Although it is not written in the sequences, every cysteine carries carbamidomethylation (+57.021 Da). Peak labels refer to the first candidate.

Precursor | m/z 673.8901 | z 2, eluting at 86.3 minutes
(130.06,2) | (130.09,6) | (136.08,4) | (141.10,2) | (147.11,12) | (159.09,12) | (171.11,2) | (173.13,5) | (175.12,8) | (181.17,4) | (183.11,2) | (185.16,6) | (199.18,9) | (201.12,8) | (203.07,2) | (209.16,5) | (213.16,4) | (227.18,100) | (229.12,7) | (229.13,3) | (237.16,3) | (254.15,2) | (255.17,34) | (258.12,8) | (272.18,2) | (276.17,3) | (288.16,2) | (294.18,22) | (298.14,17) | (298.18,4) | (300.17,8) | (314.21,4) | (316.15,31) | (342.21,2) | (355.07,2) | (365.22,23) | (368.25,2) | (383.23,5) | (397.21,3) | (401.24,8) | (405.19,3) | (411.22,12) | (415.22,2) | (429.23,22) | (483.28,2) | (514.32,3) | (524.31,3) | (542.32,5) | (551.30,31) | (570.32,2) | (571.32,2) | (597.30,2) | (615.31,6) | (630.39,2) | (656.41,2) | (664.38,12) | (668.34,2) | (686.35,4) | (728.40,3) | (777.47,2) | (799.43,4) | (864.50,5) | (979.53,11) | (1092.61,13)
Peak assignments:
y1-NH3: 130.09
y1: 147.11
Imm-W: 159.09
int SI-CO: 173.13
int SI-H2O: 183.11
int VL-CO: 185.16
int SI: 201.12
int DS: 203.07
int VL: 213.16
a2: 227.18
int LD: 229.12
b2-H2O: 237.16
b2: 255.17
int WA: 258.12
int IW-CO: 272.18
y2-H2O: 276.17
y2: 294.18
int LDS-H2O: 298.14
int IW: 300.17
int SII: 314.21
int LDS: 316.15
y3: 365.22
b3: 368.25
int WAF: 405.19
int VLDS: 415.22
int LDSI: 429.23
b4: 483.28
y4: 551.30
y5: 664.38
y6: 777.47
y7: 864.50
y8: 979.53
y9: 1092.61
Putative peptide: [Acetyl]-LVLDSIIWAFK 99%
Mods: acetylation on the N-terminus
Intensity explained: 78%
Bond coverage: 9 of 10
Organism: Homo sapiens
Measured neutral mass: 1345.766 Da

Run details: The sample material stems from Homo sapiens. Experimental condition: clinical group: histologically normal; time: fetal; material: heart; extract: SDS-PAGE gel protein fractionation; method: gel fractionation, LTQ Orbitrap Velos; fraction: 09. enzyme=trypsin. Fragmented using HCD.